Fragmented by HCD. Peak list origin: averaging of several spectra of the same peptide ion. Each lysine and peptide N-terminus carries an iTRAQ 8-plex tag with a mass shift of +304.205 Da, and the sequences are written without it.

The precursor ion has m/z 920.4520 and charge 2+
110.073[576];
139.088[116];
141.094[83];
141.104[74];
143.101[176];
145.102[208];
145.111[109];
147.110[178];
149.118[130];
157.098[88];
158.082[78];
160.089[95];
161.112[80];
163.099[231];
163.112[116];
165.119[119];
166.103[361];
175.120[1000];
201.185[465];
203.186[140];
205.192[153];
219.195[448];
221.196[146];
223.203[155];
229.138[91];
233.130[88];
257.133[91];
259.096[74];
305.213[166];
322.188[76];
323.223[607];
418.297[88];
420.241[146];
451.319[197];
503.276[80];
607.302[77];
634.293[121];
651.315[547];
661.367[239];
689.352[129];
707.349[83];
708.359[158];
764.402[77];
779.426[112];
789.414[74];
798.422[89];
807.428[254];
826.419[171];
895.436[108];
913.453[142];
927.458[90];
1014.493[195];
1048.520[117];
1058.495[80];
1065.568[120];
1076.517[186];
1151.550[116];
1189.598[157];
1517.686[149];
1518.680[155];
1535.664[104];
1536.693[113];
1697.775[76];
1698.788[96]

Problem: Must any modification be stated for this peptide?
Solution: Yes, the following: cyclisation to pyroglutamate on Q1.

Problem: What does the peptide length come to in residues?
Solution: 12 amino acid residues.

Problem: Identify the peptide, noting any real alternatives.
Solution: Q[Gln->pyro-Glu]SWHSYIPYTDR
Est. probability: 99%
Other possibilities: none

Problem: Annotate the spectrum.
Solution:
ion	m/z
imm(H)	110.07
y1	175.12
tag ion	305.21
b2	503.28
y5-NH3	634.29
y5	651.32
a3	661.37
b3	689.35
y6	764.40
a4	798.42
b4	826.42
b5-H2O	895.44
b5	913.45
y7	927.46
y8	1014.49
a6	1048.52
b6-H2O	1058.50
b6	1076.52
y9	1151.55
b7	1189.60

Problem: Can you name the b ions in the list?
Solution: b2, b3, b4, b5, b6 and b7.

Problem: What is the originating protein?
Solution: NADH-quinone oxidoreductase subunit C/D (nuoC, P33599), residues 259 to 270.